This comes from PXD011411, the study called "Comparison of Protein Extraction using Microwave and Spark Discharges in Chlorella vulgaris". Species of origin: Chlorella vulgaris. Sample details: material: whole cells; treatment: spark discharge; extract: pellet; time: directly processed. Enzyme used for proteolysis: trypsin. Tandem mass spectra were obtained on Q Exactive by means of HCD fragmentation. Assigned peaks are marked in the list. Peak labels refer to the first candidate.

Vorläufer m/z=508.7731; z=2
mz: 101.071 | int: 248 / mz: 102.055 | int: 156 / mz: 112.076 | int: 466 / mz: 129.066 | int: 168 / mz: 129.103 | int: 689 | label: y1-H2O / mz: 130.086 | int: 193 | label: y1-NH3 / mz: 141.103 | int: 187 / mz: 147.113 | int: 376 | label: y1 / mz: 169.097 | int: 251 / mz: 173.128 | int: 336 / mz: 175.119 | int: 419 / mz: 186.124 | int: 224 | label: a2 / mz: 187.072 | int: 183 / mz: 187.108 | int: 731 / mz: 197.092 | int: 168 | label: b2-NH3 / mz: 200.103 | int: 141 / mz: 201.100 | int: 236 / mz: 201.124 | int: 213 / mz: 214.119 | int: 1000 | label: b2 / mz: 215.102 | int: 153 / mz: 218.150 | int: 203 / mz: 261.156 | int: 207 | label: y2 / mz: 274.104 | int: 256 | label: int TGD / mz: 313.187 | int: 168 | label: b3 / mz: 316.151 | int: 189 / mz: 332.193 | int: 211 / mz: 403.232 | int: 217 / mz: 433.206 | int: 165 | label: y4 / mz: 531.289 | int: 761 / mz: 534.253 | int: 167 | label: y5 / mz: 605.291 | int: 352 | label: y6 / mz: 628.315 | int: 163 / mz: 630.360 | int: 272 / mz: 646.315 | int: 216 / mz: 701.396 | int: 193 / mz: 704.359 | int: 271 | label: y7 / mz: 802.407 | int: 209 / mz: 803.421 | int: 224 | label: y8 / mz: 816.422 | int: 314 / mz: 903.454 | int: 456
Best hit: VNVVATGDNK, 99%
Modifications: none; Calculated monoisotopic mass: 1015.5298 Da; Error: +1.8 ppm; Cleavages seen: 7 of 9; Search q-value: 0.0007; Taxon: Chlorella vulgaris; Neutral mass: 1015.532 Da